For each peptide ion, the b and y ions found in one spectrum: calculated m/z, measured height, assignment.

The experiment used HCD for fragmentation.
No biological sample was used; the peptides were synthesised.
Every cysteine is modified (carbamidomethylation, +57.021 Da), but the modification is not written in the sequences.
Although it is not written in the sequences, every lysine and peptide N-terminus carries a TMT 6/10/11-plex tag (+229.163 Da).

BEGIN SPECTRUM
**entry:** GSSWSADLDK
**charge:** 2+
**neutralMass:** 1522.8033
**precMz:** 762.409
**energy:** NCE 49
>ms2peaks
287.1917 = 769 (b1)
374.2237 = 779 (b2)
376.2757 = 999 (y1)
461.2557 = 959 (b3)
491.3027 = 180 (y2)
604.3867 = 180 (y3)
647.3350 = 280 (b4)
719.4137 = 50 (y4)
734.3671 = 250 (b5)
790.4508 = 40 (y5)
805.4042 = 60 (b6)
877.4828 = 50 (y6)
920.4312 = 260 (b7)
1148.5421 = 30 (b9)
END SPECTRUM

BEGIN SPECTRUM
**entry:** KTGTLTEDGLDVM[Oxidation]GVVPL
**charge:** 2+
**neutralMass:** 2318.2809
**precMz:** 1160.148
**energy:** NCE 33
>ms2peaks
229.1547 = 310 (y2)
328.2231 = 60 (y3)
587.4281 = 50 (b1)
681.3875 = 100 (b9 2+)
688.4758 = 20 (b2)
737.9295 = 120 (b10 2+)
745.4973 = 10 (b3)
795.4430 = 999 (b11 2+)
844.9772 = 440 (b12 2+)
846.5449 = 20 (b4)
918.4949 = 250 (b13 2+)
947.0056 = 500 (b14 2+)
959.6290 = 40 (b5)
996.5398 = 280 (b15 2+)
1046.0740 = 110 (b16 2+)
1060.6766 = 30 (b6)
1189.7192 = 40 (b7)
1304.7462 = 110 (b8)
1361.7677 = 20 (b9)
1474.8517 = 40 (b10)
1589.8787 = 50 (b11)
1688.9471 = 20 (b12)
END SPECTRUM

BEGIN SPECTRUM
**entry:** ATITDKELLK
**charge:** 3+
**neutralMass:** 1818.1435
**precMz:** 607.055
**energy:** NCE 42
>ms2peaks
301.2073 = 420 (b1)
376.2757 = 999 (y1)
402.2550 = 420 (b2)
489.3598 = 400 (y2)
515.3391 = 250 (b3)
544.8758 = 699 (y5 2+)
602.4438 = 300 (y3)
609.3607 = 380 (b7 2+)
616.3867 = 80 (b4)
652.9131 = 200 (y7 2+)
665.9028 = 230 (b8 2+)
709.4551 = 80 (y8 2+)
722.4448 = 140 (b9 2+)
731.4137 = 500 (b5)
759.9790 = 130 (y9 2+)
END SPECTRUM

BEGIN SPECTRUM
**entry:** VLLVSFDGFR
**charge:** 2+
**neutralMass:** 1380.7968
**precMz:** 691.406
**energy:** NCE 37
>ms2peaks
175.1190 = 220 (y1)
322.1874 = 10 (y2)
329.2386 = 360 (b1)
379.2088 = 999 (y3)
442.3227 = 300 (b2)
494.2358 = 20 (y4)
555.4067 = 330 (b3)
641.3042 = 20 (y5)
654.4752 = 240 (b4)
728.3362 = 90 (y6)
741.5072 = 130 (b5)
827.4046 = 120 (y7)
888.5756 = 20 (b6)
940.4887 = 140 (y8)
1003.6025 = 240 (b7)
1053.5728 = 290 (y9)
1060.6240 = 80 (b8)
1207.6924 = 30 (b9)
END SPECTRUM